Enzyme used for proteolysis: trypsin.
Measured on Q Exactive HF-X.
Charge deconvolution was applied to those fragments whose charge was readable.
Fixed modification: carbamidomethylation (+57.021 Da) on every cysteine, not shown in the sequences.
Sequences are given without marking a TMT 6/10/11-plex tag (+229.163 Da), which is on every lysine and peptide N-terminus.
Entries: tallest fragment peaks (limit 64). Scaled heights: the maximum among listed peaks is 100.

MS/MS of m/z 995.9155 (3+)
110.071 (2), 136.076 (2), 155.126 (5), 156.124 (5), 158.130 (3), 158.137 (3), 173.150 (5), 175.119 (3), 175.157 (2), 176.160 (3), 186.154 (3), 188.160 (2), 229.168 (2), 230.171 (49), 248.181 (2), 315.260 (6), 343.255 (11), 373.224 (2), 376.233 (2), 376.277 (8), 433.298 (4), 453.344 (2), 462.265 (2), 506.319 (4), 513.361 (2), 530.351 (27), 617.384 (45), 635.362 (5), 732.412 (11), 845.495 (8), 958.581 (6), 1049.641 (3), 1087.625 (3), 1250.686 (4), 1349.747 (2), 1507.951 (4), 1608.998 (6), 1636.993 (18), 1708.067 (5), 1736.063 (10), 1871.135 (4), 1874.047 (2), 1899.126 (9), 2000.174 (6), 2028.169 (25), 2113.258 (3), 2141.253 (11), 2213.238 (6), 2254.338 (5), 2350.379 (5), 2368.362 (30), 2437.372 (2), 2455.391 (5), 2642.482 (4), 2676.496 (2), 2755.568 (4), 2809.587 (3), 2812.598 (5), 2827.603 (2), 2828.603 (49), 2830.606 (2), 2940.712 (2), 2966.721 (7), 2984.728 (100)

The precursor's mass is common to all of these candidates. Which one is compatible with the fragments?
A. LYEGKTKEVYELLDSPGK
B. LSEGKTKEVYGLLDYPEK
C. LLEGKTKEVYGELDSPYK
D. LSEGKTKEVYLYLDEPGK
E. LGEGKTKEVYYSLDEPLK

A, which is LYEGKTKEVYELLDSPGK. The counts of b and y ions that match are 21 for A, 2 for B, 3 for C, 4 for D and 2 for E.

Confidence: 0.99
Interpreted peaks: 376.277: y1 | 433.298: y2 | 530.351: y3 | 617.384: y4 | 732.412: y5 | 845.495: y6 | 958.581: y7 | 1087.625: y8 | 1250.686: y9 | 1349.747: y10 | 343.255: b1 | 506.319: b2 | 635.362: b3 | 1049.641: b5 | 1507.951: b7 | 1636.993: b8 | 1736.063: b9 | 1899.126: b10 | 2028.169: b11 | 2141.253: b12 | 2254.338: b13 | 315.260: a1 | 1608.998: a8 | 1708.067: a9 | 1871.135: a10 | 2000.174: a11 | 2113.258: a12 | 136.076: imm. Y | 230.171: cleaved tag